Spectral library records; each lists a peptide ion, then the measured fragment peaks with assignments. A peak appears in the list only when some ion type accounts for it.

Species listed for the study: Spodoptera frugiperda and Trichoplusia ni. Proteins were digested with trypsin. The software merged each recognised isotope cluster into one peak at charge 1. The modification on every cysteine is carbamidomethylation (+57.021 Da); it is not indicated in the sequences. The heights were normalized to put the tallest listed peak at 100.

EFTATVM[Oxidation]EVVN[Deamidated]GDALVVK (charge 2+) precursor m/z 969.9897
MZ:120.08 height:46 id:imm F
MZ:129.10 height:47 id:y1-H2O
MZ:130.09 height:30 id:y1-NH3
MZ:147.11 height:55 id:y1
MZ:155.08 height:17 id:TA-H2O internal
MZ:173.09 height:21 id:TA internal
MZ:173.13 height:19 id:TV-CO internal
MZ:183.11 height:17 id:TV-H2O internal
MZ:201.12 height:28 id:TV internal
MZ:229.12 height:25 id:EV internal
MZ:246.18 height:53 id:y2
MZ:249.12 height:58 id:a2
MZ:259.11 height:41 id:b2-H2O
MZ:277.09 height:38 id:M[Oxidation]E internal
MZ:277.12 height:36 id:b2
MZ:345.25 height:34 id:y3
MZ:360.16 height:80 id:b3-H2O
MZ:376.15 height:43 id:VM[Oxidation]E internal
MZ:378.17 height:23 id:b3
MZ:431.19 height:26 id:b4-H2O
MZ:458.33 height:15 id:y4
MZ:475.22 height:15 id:VM[Oxidation]EV internal
MZ:529.37 height:50 id:y5
MZ:532.24 height:37 id:b5-H2O
MZ:563.32 height:17 id:y11-H2O++
MZ:631.30 height:14 id:b6-H2O
MZ:701.42 height:52 id:y7
MZ:816.45 height:51 id:y8
MZ:915.51 height:100 id:y9
MZ:1014.59 height:41 id:y10
MZ:1226.67 height:60 id:y12-CH4SO
MZ:1290.67 height:40 id:y12
MZ:1325.73 height:25 id:y13-CH4SO
Conf.: 99%

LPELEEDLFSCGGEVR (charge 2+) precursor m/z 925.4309
MZ:120.08 height:23 id:imm F
MZ:175.12 height:50 id:y1
MZ:183.15 height:53 id:a2
MZ:211.14 height:55 id:b2
MZ:274.19 height:35 id:y2
MZ:322.18 height:52 id:b3-H2O
MZ:340.19 height:100 id:b3
MZ:677.30 height:23 id:y6
MZ:764.33 height:62 id:y7
MZ:911.40 height:72 id:y8
MZ:1024.49 height:52 id:y9
MZ:1139.51 height:44 id:y10
MZ:1268.56 height:56 id:y11
MZ:1397.60 height:64 id:y12
MZ:1510.69 height:47 id:y13
MZ:1639.73 height:20 id:y14
Conf.: 99%